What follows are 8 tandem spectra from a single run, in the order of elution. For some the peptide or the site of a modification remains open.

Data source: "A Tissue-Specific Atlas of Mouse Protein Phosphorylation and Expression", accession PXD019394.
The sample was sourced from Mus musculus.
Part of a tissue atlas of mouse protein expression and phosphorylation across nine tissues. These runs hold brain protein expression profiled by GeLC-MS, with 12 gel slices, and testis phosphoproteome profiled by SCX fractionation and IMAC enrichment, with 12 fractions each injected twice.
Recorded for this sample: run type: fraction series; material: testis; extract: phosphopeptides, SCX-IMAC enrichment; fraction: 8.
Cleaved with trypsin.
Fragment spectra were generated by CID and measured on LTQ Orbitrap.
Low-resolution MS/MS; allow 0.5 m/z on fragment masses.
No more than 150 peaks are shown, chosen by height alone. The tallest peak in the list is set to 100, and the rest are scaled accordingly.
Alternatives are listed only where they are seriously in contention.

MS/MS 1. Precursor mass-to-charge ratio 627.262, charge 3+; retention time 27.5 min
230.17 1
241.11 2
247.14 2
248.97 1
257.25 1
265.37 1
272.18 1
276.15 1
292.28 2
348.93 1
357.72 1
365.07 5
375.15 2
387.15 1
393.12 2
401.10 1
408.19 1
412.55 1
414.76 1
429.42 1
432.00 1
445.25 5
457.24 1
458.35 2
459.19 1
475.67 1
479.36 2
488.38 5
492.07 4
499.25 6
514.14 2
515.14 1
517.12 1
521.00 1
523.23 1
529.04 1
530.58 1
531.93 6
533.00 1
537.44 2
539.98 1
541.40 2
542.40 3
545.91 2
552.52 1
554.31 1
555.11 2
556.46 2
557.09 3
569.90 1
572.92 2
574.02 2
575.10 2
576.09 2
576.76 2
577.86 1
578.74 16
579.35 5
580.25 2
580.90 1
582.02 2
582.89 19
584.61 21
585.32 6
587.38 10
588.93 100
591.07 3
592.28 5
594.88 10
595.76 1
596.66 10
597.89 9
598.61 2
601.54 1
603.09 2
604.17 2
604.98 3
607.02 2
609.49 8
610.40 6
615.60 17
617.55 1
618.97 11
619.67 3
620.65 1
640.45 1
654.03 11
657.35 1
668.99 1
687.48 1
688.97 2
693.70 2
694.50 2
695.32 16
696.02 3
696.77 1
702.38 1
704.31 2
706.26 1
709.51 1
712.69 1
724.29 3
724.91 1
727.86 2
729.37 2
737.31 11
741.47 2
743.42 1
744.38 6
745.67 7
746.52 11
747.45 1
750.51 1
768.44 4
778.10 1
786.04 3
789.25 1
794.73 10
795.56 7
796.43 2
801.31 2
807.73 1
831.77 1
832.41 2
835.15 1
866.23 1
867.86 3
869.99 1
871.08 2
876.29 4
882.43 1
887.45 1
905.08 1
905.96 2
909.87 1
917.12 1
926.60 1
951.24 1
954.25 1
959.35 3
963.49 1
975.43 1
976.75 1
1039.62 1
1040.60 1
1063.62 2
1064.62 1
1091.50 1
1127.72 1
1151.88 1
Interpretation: AGYTT(ph)DESSSSSLHTTR
Confidence in the match: tentative
Next best: AGYTTDES(ph)SSSSLHTTR, doubtful; AGYTTDESSS(ph)SSLHTTR, doubtful; AGYTTDESS(ph)SSSLHTTR, doubtful
Source protein: RNA-binding protein FXR2 (Fxr2, Q9WVR4)
Peak assignments (top candidate): b4-H2O at 375.15, y4 at 514.14, y15+++ at 584.61, y11-H2O++ at 587.38, p-H3PO4+++ at 594.88, y11++ at 596.66, y12++ at 654.03, y13-H3PO4++ at 695.32, y13++ at 744.38, y14++ at 794.73, y15++ at 876.29

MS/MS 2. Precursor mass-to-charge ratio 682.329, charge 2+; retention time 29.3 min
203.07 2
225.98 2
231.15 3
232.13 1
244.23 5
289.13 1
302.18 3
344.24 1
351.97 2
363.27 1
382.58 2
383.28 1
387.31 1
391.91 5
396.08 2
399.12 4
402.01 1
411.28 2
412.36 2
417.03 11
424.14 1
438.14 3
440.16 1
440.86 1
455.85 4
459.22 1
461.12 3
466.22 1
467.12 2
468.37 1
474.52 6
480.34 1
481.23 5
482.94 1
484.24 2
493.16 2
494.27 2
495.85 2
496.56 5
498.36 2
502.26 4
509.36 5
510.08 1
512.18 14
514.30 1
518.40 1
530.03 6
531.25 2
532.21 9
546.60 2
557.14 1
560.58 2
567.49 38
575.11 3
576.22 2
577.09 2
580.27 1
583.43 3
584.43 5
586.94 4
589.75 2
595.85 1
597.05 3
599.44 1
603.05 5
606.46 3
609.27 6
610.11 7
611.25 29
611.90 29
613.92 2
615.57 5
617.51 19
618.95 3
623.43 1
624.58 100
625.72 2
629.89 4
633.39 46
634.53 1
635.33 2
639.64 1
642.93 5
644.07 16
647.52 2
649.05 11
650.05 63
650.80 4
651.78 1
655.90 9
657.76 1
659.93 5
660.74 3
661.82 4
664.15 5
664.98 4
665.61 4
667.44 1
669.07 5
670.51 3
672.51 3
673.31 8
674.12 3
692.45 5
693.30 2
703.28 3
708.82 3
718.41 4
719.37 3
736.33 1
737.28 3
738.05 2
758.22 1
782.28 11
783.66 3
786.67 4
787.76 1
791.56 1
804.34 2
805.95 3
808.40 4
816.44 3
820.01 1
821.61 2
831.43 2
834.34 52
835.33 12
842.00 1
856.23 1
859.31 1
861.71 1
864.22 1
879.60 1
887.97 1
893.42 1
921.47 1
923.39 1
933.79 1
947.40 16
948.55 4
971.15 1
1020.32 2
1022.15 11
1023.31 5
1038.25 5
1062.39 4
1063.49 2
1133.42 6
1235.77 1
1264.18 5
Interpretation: TEADLPKPTS(ph)PK
Confidence in the match: fairly confident
Next best: none close
PTMs: phosphorylation on S10 | Monoisotopic mass: 1362.6432 Da | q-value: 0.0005
Peak assignments: b2 at 231.15, y2 at 244.23, b3 at 302.18, b4-H2O at 399.12, b4 at 417.03, a5 at 502.26, b5-H2O or y4 at 512.18, y9++ at 532.21, y10++ at 567.49, p-H3PO4++ at 633.39, p-H2O++ at 673.31, y7-H3PO4 at 736.33, y7 at 834.34, y8 at 947.40, y8 iso1 at 948.55, y9 at 1062.39, y9 iso1 at 1063.49, y10 at 1133.42

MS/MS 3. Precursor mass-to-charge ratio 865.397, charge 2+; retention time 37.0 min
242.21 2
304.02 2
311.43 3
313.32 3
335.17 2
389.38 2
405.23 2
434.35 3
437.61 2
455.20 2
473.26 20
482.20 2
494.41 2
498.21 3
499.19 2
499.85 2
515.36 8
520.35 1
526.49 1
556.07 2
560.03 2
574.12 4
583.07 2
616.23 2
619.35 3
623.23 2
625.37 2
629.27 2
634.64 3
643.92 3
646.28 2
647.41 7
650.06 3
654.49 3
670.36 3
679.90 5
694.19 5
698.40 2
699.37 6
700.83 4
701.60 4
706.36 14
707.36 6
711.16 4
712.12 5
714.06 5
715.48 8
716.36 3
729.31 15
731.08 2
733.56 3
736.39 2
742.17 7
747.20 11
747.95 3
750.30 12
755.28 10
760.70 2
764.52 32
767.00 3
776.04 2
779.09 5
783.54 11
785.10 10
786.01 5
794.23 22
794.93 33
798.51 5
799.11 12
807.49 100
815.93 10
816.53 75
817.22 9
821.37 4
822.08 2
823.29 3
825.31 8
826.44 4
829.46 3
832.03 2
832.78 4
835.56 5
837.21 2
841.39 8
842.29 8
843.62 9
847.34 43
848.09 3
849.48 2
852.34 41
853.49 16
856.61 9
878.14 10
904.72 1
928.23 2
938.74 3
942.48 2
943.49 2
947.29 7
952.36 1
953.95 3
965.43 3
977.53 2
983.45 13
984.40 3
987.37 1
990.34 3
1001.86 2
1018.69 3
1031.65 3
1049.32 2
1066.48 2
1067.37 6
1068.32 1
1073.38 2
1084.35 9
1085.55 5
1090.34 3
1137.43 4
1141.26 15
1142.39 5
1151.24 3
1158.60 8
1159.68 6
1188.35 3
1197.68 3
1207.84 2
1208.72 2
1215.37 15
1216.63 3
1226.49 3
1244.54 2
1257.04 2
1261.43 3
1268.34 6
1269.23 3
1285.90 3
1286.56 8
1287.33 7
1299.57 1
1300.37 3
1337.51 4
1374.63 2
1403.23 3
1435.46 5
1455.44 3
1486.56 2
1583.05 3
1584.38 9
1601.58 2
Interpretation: SDLQAMTMPTT(ph)PTKK
Confidence in the match: leaning
Next best: SDLQAMTMPT(ph)TPTKK, doubtful
Source protein: Melanoma-associated antigen D1 (Maged2, Q9ER67)
Peak assignments (top candidate): y4-H2O at 455.20, y4 at 473.26, b5-NH3 at 498.21, b6 at 646.28, b7-H2O at 729.31, b7 at 747.20, y6 at 755.28, y13++ at 764.52, p-H3PO4++ at 816.53, y7 at 852.34, y7 iso1 at 853.49, p-H2O++ at 856.61, b8 at 878.14, y8-H2O at 965.43, y8 at 983.45, y8 iso1 at 984.40, y9-NH3 at 1067.37, y9-NH3 iso1 at 1068.32, y9 at 1084.35, y10 at 1215.37, y11 at 1286.56, b12-NH3 at 1337.51, b13 at 1455.44

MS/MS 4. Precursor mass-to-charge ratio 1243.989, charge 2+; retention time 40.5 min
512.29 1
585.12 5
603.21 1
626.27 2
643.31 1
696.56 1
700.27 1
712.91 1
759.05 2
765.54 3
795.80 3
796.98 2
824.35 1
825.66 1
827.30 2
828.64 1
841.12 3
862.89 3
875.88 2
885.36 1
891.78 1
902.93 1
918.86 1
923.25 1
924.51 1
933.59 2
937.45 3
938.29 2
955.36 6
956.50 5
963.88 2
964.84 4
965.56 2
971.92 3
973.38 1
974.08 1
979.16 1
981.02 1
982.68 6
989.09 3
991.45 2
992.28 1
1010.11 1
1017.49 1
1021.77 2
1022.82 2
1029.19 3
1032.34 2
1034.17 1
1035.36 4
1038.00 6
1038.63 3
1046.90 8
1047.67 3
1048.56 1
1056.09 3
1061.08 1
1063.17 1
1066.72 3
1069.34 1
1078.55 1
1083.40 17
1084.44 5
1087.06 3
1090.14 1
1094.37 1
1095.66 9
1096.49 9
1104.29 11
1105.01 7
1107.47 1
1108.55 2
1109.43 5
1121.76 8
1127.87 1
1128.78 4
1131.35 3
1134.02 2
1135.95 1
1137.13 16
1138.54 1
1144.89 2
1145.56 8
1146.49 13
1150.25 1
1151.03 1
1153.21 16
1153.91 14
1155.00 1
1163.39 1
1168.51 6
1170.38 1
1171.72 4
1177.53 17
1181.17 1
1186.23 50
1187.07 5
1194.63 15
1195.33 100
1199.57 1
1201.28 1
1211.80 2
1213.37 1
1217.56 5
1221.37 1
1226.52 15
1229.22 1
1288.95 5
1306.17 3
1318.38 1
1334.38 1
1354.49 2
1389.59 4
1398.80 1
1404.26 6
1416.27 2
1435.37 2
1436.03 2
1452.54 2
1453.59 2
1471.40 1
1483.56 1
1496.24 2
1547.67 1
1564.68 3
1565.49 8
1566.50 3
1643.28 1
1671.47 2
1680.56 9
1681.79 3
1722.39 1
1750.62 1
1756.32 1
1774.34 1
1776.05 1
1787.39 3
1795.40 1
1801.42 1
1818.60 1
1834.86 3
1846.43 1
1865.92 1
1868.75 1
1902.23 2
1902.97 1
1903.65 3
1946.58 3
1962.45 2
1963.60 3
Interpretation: KQSQIQNQQSS(ph)DLDS(ph)DVEDY
Confidence in the match: tentative
Next best: KQSQIQNQQS(ph)SDLDS(ph)DVEDY, doubtful
Source protein: DNA ligase 1 (Lig1, P37913)
Peak assignments (top candidate): b5 at 585.12, b8 at 955.36, y8 at 1035.36, b18-H3PO4++ at 1046.90, b9 at 1083.40, b9 iso1 at 1084.44, b18++ at 1095.66, b19-H3PO4++ at 1104.29, b19++ at 1153.21, p-H3PO4++ at 1195.33, y11-H3PO4 at 1306.17, b12-H3PO4 at 1354.49, y11 at 1404.26, b13 at 1565.49, b13 iso1 at 1566.50, b14 at 1680.56, b17-H3PO4 at 1963.60

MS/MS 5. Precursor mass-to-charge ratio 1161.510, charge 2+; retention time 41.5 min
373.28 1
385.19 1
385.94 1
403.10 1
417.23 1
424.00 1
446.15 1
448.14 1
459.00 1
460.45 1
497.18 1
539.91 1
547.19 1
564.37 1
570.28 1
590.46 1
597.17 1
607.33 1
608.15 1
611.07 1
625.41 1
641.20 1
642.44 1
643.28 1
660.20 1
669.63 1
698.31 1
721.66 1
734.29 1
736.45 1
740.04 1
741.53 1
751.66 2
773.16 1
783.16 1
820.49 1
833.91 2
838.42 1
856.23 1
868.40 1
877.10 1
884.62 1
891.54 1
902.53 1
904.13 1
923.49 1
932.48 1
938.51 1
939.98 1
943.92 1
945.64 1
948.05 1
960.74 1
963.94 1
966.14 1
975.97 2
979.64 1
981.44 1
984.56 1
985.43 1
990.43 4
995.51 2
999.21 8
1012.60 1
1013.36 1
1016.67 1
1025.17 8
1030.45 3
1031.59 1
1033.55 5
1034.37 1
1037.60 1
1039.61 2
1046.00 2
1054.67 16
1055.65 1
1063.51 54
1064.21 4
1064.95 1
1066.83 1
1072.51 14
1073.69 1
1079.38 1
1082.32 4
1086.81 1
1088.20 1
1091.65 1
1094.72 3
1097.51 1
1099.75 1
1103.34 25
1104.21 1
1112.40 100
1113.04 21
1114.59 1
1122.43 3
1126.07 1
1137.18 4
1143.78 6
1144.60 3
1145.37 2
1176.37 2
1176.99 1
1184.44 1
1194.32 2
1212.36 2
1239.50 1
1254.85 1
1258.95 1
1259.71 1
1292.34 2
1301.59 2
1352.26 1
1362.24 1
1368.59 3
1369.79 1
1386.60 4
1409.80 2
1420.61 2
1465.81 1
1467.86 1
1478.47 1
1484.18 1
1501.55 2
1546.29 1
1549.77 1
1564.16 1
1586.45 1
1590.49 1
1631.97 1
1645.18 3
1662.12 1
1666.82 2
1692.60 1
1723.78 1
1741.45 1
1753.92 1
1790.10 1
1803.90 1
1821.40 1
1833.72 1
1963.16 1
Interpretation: SAS(ph)QS(ph)SLDKLDQELKEQQK
Confidence in the match: tentative
Next best: SAS(ph)QSS(ph)LDKLDQELKEQQK, doubtful; SASQS(ph)S(ph)LDKLDQELKEQQK, doubtful
Source protein: C-Jun-amino-terminal kinase-interacting protein 4 (Spag9, Q58A65)
Peak assignments (top candidate): y12++ at 751.66, y16++ at 999.21, y8 at 1030.45, y8 iso1 at 1031.59, y17-H3PO4++ at 1033.55, b9-H2O at 1046.00, b9 at 1064.21, y17++ at 1082.32, p-H3PO4++ at 1112.40, y11-H2O at 1368.59, y11-H2O iso1 at 1369.79, y11 at 1386.60

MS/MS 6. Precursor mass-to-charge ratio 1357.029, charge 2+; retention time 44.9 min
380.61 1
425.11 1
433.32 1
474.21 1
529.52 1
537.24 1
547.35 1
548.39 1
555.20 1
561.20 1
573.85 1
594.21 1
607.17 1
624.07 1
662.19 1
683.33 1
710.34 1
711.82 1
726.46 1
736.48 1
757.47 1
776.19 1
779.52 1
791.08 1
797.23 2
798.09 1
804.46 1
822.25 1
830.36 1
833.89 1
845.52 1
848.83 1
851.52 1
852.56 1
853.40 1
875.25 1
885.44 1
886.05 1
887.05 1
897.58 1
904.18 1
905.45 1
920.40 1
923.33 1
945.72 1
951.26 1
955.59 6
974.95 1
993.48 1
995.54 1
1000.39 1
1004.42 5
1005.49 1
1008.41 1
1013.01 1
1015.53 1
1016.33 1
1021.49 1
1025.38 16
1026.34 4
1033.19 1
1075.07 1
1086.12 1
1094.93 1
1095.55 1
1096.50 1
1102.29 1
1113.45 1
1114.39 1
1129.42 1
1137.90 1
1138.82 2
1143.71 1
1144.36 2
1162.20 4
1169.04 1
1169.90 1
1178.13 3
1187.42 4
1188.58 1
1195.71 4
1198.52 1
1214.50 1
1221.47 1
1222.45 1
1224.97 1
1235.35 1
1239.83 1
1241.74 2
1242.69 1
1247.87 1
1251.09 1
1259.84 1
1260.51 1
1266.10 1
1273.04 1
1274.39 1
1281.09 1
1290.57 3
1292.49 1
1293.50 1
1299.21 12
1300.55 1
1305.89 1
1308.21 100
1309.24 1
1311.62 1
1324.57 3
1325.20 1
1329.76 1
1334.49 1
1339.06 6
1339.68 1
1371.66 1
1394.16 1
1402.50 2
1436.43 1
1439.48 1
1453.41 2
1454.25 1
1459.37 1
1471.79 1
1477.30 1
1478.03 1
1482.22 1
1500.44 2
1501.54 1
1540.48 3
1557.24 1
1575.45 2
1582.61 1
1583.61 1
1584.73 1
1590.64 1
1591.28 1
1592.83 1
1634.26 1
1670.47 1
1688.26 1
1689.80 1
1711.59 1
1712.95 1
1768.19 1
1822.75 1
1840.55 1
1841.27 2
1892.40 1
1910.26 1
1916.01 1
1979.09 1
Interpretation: (pyro)-QASASYDS(ph)EEEEEGLPMSYDEKR
Confidence in the match: confident
Next best: none close
PTMs: cyclisation to pyroglutamate on the N-terminus and phosphorylation on S8 | Monoisotopic mass: 2712.0422 Da | Source protein: Bromodomain-containing protein 3 (Brd3, Q8K2F0)
Peak assignments: y6 at 797.23, y6 iso1 at 798.09, y16-H3PO4++ at 955.59, y16++ at 1004.42, y8 at 1025.38, y8 iso1 at 1026.34, b11-H3PO4 at 1162.20, y19-H2O++ at 1178.13, y19++ at 1187.42, y10 at 1195.71, p-H3PO4++ at 1308.21, y11 at 1324.57, y12 at 1453.41, y12 iso1 at 1454.25

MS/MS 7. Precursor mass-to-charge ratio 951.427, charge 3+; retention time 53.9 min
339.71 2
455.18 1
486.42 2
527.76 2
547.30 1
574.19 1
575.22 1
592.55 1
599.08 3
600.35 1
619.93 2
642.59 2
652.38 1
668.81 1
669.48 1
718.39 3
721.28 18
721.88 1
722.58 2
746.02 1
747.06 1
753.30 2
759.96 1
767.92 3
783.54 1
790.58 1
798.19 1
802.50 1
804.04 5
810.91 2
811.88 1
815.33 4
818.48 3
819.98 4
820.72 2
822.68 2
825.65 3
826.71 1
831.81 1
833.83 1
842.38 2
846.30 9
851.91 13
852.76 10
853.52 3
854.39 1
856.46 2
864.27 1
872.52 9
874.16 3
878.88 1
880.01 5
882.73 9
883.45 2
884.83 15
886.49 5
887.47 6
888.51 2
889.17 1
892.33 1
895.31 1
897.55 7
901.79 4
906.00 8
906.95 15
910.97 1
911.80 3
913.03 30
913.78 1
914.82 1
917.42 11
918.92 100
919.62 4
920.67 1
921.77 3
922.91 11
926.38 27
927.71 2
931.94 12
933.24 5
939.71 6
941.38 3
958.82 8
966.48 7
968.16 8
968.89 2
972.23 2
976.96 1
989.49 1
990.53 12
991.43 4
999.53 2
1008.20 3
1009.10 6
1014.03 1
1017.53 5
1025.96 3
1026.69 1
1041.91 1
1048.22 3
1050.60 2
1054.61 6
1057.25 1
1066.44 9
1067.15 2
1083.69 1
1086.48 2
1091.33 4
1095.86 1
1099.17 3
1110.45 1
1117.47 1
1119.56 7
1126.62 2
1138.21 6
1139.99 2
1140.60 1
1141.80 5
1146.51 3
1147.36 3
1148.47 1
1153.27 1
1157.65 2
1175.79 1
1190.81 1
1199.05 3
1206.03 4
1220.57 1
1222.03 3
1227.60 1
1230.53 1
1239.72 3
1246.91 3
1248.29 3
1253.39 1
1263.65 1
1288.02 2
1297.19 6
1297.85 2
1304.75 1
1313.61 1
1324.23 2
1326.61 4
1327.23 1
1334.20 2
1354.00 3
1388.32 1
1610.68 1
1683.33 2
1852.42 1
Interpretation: SLPELDRDKS(ph)DS(ph)ETEGLVFAQDLK
Confidence in the match: fairly confident
Next best: none close
PTMs: phosphorylation on S10 and phosphorylation on S12 | Monoisotopic mass: 2851.2566 Da | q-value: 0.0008 | Source protein: Band 4.1-like protein 1 (Epb41l1, Q9Z2H5)
Peak assignments: y6 at 721.28, b14-H3PO4++ at 818.48, y21-H2O+++ at 846.30, b15-H3PO4++ at 882.73, y22+++ at 884.83, b16-H3PO4++ at 911.80, p-H3PO4+++ at 918.92, b15-H2O++ at 922.91, b8 at 926.38, b15++ at 931.94, b17-H3PO4++ at 968.16, y9 at 990.53, y9 iso1 at 991.43, b18-H3PO4++ at 1017.53, y18-H3PO4++ at 1050.60, b9 at 1054.61, b18++ at 1066.44, y10 at 1119.56, b19++ at 1139.99, b21++ at 1239.72, b22-H3PO4++ at 1248.29, b22++ at 1297.19, y22++ at 1326.61

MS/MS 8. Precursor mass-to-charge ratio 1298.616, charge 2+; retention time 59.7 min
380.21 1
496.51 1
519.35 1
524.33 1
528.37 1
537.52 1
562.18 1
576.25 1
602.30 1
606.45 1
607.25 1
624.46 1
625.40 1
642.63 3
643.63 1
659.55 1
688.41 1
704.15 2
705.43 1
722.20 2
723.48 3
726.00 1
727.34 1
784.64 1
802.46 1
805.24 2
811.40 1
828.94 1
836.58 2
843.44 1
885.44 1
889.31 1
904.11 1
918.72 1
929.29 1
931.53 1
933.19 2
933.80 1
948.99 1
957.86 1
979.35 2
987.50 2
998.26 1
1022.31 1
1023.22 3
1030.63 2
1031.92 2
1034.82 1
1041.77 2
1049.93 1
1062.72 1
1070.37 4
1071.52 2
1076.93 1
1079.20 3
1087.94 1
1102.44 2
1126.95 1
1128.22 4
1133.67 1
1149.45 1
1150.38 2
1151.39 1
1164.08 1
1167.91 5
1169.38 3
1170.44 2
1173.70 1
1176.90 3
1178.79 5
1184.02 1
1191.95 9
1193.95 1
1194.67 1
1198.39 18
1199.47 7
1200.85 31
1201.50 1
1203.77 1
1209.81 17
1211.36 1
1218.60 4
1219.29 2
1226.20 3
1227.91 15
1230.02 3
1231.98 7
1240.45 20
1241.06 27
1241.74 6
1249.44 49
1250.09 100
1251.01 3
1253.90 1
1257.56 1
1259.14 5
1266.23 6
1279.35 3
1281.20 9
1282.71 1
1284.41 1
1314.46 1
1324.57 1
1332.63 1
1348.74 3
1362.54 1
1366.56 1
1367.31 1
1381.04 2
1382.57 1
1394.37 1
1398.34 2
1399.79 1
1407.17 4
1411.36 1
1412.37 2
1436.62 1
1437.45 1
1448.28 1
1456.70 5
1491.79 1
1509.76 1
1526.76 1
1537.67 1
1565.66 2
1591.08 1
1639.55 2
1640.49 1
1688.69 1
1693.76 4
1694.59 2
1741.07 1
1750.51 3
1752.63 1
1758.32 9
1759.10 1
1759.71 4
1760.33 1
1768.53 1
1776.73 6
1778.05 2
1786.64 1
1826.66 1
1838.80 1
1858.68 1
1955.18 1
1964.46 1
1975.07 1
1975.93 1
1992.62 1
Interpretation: (pyro)-QTELFAHFIQPAAQKT(ph)PTS(ph)PLK
Confidence in the match: leaning
Next best: (pyro)-QTELFAHFIQPAAQKT(ph)PT(ph)SPLK, doubtful; (pyro)-QTELFAHFIQPAAQKTPT(ph)S(ph)PLK, doubtful
Source protein: SWI/SNF-related matrix-associated actin-dependent regulator of chromatin subfamily A member 5 (Smarca5, Q91ZW3)
Peak assignments (top candidate): y6 at 722.20, b9 at 1070.37, b9 iso1 at 1071.52, y19-H3PO4++ at 1079.20, y19++ at 1128.22, b10 at 1198.39, b10 iso1 at 1199.47, p-H3PO4++ at 1250.09, b12-H2O at 1348.74, y12 at 1398.34, b15 at 1693.76, b15 iso1 at 1694.59, b16-H3PO4 at 1776.73